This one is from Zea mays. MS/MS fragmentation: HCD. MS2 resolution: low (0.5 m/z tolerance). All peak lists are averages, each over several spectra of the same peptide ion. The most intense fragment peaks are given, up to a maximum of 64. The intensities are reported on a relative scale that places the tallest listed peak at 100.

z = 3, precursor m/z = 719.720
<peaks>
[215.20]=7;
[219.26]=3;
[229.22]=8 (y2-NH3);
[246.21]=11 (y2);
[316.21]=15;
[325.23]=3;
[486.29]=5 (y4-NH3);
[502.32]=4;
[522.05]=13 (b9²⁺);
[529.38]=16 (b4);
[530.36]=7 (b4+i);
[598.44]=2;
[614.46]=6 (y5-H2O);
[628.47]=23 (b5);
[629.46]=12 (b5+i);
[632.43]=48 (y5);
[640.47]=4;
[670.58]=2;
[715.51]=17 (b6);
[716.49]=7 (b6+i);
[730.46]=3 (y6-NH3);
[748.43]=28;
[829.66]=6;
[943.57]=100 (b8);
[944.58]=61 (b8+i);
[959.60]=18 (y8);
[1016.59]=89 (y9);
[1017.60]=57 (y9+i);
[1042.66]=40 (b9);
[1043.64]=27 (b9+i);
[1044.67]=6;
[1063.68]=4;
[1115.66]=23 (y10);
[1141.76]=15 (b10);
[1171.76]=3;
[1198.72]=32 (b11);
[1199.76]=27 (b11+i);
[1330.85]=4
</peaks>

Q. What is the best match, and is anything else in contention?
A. RFPQVSIDVVGLVDEWAAR (99%)